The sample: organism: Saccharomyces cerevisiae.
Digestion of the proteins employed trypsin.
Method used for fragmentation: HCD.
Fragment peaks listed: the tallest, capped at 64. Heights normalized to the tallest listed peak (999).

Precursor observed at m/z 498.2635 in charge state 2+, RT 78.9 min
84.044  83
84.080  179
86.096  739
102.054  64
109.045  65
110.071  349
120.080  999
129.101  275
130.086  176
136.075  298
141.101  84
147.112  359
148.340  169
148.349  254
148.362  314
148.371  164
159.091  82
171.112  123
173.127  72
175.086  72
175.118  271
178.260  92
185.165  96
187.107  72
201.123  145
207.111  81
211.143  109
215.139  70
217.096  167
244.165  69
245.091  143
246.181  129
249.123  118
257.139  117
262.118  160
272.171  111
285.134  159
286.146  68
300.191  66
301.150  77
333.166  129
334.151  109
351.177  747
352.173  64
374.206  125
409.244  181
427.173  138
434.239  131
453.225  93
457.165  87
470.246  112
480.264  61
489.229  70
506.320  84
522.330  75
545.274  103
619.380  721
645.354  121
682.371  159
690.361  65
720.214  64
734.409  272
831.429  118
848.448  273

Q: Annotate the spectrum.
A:
y1+ +K: 147.112
y2+ +V: 246.181
y3+ +Y: 409.244
y4+ +L: 522.330
y5+ +P: 619.380
y6+ +D: 734.409
y7+ +N: 848.448
b2+ +FN: 262.118
y1-H2O+: 129.101
y1-NH3+: 130.086
y7-NH3+: 831.429
b2-NH3+: 245.091
b4-NH3+: 457.165
internal PL: 211.143
internal PLY: 374.206
Imm-K-NH3: 84.080
Imm-L/I: 86.096
Imm-F: 120.080
Imm-Y: 136.075

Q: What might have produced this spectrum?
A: FNDPLYVK
Confidence: confident
Other candidates: none in contention

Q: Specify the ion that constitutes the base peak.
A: Identity of m/z 120.080: Imm-F - the immonium ion of phenylalanine.

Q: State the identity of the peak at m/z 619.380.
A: m/z 619.380 is identified as y5+, representing the last 5 residues (PLYVK), charge 1+.

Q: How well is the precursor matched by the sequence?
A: m/z calculated: 498.2635. Resulting error: +0.1 ppm.